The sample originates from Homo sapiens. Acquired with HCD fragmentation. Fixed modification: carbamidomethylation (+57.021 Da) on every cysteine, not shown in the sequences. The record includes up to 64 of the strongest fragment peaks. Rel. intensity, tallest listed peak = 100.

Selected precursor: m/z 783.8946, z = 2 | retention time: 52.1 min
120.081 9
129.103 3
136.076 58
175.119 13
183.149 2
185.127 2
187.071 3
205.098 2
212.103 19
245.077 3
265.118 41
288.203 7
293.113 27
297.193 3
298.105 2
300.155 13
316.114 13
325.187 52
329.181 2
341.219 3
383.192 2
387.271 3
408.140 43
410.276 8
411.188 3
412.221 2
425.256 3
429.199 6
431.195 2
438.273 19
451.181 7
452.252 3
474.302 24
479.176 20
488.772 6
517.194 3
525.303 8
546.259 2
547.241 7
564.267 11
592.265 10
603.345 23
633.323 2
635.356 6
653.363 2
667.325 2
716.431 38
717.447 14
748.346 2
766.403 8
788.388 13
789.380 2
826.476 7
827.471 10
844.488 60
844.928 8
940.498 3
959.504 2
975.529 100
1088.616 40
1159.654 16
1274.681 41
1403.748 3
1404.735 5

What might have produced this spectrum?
{"YEDALMQLESVLR": "near certain"}

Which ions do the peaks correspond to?
y8 at 975.529; y7 at 844.488; immonium Y at 136.076; b3 at 408.140; a2 at 265.118; y11 at 1274.681; y9 at 1088.616; y6 at 716.431; b2 at 293.113; y4 at 474.302; y5 at 603.345; b4 at 479.176; y10 at 1159.654; internal DAL at 300.155; y1 at 175.119; internal EDA at 316.114; a5 at 564.267; y7-17 at 827.471; b5 at 592.265; y7-18 at 826.476; y2 at 288.203; a4 at 451.181; internal EDAL at 429.199; internal DA at 187.071; internal ED at 245.077; y3 at 387.271; internal DALM at 431.195; internal EDA-18 at 298.105; internal AL at 185.127